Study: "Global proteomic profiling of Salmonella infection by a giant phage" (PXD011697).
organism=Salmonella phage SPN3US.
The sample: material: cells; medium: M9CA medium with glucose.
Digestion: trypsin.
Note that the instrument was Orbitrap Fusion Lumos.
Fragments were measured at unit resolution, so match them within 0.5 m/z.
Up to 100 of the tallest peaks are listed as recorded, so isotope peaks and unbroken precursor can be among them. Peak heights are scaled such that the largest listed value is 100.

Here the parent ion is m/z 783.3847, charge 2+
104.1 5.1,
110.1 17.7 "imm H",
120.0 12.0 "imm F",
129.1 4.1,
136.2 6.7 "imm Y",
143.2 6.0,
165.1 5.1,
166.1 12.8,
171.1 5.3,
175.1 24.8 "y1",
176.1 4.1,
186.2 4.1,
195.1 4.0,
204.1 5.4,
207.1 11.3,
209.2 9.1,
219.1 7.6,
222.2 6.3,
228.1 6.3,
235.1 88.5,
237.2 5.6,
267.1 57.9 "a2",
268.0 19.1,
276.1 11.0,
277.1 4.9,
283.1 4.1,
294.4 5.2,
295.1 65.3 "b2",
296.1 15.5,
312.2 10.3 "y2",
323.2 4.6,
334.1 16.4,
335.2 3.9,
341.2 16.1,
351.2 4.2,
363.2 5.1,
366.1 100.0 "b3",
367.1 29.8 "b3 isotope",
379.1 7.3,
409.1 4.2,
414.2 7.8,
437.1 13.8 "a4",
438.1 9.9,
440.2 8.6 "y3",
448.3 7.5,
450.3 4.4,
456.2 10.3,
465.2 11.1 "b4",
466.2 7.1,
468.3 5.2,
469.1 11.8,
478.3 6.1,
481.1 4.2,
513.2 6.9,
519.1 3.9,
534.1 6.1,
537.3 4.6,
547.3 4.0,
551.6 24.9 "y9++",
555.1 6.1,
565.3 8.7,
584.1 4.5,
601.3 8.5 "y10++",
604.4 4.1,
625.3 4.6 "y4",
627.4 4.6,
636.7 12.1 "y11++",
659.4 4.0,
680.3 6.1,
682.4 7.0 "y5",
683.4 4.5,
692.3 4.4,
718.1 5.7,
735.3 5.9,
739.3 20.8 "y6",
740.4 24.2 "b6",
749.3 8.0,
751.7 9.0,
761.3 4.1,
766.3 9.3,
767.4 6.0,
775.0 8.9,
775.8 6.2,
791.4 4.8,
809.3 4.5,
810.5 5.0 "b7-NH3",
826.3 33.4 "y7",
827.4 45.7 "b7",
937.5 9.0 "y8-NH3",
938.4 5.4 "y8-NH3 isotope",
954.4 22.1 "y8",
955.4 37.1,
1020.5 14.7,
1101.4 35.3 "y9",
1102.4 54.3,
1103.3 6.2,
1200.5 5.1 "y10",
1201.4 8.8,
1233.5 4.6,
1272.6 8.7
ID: MYAVFQSGGK[+57.0215]QHR 90%
Monoisotopic mass: 1564.7569 Da
Error: -1.3 ppm
Share of listed intensity explained: 48%
Bond coverage: 11 of 12
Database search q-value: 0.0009
Observed mass: 1564.755 Da
Residues whose order the peaks leave open: M1-Y2